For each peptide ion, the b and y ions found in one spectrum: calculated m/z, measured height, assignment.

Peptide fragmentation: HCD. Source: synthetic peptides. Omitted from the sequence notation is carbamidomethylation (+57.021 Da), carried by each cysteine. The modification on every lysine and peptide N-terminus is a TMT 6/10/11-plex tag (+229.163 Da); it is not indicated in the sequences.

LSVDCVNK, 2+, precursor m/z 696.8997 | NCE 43
343.25 / 939 [b1]
376.28 / 669 [y1]
430.29 / 999 [b2]
490.32 / 589 [y2]
529.35 / 210 [b3]
589.39 / 180 [y3]
644.38 / 909 [b4]
749.42 / 340 [y4]
804.41 / 270 [b5]
864.44 / 160 [y5]
903.48 / 70 [b6]
963.51 / 40 [y6]
1017.52 / 50 [b7]
1050.55 / 120 [y7]

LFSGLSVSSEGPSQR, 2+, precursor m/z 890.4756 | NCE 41
175.12 / 529 [y1]
303.18 / 100 [y2]
343.25 / 999 [b1]
390.21 / 30 [y3]
487.26 / 180 [y4]
490.32 / 390 [b2]
544.28 / 969 [y5]
577.35 / 230 [b3]
634.38 / 420 [b4]
673.33 / 80 [y6]
747.46 / 310 [b5]
760.36 / 100 [y7]
834.49 / 380 [b6]
847.39 / 140 [y8]
933.56 / 100 [b7]
946.46 / 70 [y9]
1020.59 / 110 [b8]
1033.49 / 130 [y10]
1107.62 / 30 [b9]
1146.57 / 40 [y11]
1203.60 / 110 [y12]
1236.67 / 40 [b10]
1290.63 / 170 [y13]
1293.69 / 40 [b11]
1437.70 / 180 [y14]

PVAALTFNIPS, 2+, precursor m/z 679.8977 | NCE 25
203.10 / 999 [y2]
316.19 / 50 [y3]
497.33 / 30 [b3]
568.37 / 40 [b4]
681.45 / 180 [b5]
782.50 / 190 [b6]
929.57 / 80 [b7]
1043.61 / 420 [b8]
1156.69 / 579 [b9]

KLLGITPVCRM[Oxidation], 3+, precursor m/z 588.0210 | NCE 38
166.05 / 60 [y1]
294.22 / 330 [b1^2+]
339.66 / 50 [y5^2+]
350.76 / 519 [b2^2+]
390.18 / 20 [y6^2+]
407.30 / 659 [b3^2+]
435.81 / 649 [b4^2+]
482.18 / 30 [y3]
492.35 / 480 [b5^2+]
542.88 / 999 [b6^2+]
581.25 / 30 [y4]
587.43 / 180 [b1]
591.40 / 30 [b7^2+]
640.94 / 380 [b8^2+]
678.31 / 160 [y5]
700.51 / 30 [b2]
720.95 / 140 [b9^2+]
779.35 / 70 [y6]
813.60 / 30 [b3]
870.62 / 70 [b4]
949.46 / 70 [y8]
983.70 / 60 [b5]
1084.75 / 80 [b6]
1175.63 / 20 [y10]
1280.87 / 30 [b8]

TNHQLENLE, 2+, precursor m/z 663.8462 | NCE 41
148.06 / 40 [y1]
261.14 / 50 [y2]
331.22 / 50 [b1]
355.69 / 999 [b4^2+]
412.23 / 190 [b5^2+]
445.26 / 290 [b2]
476.76 / 130 [b6^2+]
533.78 / 60 [b7^2+]
582.32 / 549 [b3]
617.31 / 20 [y5]
710.38 / 160 [b4]
823.46 / 40 [b5]
952.50 / 30 [b6]

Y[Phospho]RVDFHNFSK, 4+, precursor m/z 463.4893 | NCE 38
315.15 / 50 [b2^2+]
364.69 / 20 [b3^2+]
376.28 / 430 [y1]
376.51 / 110 [b6^3+]
414.53 / 210 [b7^3+]
422.20 / 999 [b4^2+]
463.31 / 679 [y2]
473.20 / 10 [b1]
495.74 / 210 [b5^2+]
564.27 / 220 [b6^2+]
610.38 / 90 [y3]
621.29 / 80 [b7^2+]
724.42 / 20 [y4]
843.40 / 20 [b4]

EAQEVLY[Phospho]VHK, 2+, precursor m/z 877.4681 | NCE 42
359.21 / 759 [b1]
376.28 / 989 [y1]
430.25 / 410 [b2]
513.33 / 779 [y2]
558.31 / 460 [b3]
612.40 / 270 [y3]
687.35 / 999 [b4]
786.42 / 719 [b5]
855.43 / 90 [y4]
899.50 / 529 [b6]
968.52 / 80 [y5]
1067.59 / 30 [y6]
1142.53 / 190 [b7]
1241.60 / 50 [b8]

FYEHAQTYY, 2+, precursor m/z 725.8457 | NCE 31
182.08 / 29 [y1]
345.14 / 88 [y2]
377.24 / 59 [b1]
403.71 / 999 [b4^2+]
439.22 / 588 [b5^2+]
446.19 / 29 [y3]
503.25 / 984 [b6^2+]
540.30 / 103 [b2]
553.78 / 397 [b7^2+]
574.25 / 15 [y4]
635.31 / 73 [b8^2+]
669.34 / 588 [b3]
806.40 / 382 [b4]
877.44 / 294 [b5]
1005.50 / 88 [b6]
1106.55 / 15 [b7]